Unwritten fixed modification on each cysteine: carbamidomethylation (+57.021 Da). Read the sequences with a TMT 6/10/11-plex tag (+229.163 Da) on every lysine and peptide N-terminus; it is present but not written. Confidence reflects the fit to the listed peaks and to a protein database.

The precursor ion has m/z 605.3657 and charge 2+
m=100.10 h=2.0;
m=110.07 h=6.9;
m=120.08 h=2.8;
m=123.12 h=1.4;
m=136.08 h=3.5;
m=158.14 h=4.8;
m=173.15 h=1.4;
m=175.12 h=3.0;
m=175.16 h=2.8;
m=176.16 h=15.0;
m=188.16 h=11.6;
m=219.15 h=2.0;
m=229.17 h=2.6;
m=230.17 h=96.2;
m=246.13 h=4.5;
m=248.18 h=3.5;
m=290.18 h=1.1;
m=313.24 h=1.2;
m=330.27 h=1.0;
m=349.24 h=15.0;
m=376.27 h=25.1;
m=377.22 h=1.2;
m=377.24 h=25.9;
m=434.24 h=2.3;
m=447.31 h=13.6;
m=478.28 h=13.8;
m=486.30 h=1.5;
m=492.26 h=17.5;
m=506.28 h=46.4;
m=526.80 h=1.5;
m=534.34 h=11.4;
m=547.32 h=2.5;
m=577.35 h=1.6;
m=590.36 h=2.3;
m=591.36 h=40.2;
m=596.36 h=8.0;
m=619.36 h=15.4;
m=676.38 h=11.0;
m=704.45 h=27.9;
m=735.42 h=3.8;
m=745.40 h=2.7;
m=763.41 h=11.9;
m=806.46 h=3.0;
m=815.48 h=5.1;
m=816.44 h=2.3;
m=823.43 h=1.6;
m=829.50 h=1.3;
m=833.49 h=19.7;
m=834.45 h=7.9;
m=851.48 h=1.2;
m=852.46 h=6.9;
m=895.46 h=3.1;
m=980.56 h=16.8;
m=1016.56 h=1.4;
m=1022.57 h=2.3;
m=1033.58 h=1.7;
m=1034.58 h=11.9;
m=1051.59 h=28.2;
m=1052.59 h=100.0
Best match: FELGSAK
Confidence: 0.99
Could also be: none close
Chemical formula: C50[13C]8H94N10[15N]2O15
Monoisotopic mass: 1208.7171 Da
Precursor error: -0.2 ppm
Share of listed intensity explained: 60%
Cleavages seen: 6 of 6
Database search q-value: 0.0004
Protein match: PB1 domain-containing protein (NEMVEDRAFT_v1g243127, A7S631)
Location: 731-737
Protein's organism: Nematostella vectensis
Neutral mass: 1208.717 Da
Fragment annotation:
120.08  Imm-F
230.17  cleaved tag
349.24  a1+
376.27  y1+
377.24  b1+
447.31  y2+
478.28  a2+
506.28  b2+
534.34  y3+
591.36  y4+
596.36  prec-H2O++
619.36  b3+
676.38  b4+
704.45  y5+
735.42  a5+
745.40  b5-H2O+
763.41  b5+
806.46  a6+
815.48  y6-H2O+
816.44  b6-H2O+
833.49  y6+
834.45  b6+

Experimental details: The origin of the sample is Nematostella vectensis. Sample details: material: decellularized mesoglea (extracellular matrix). The peptides come from proteins digested with trypsin. Recorded on Q Exactive.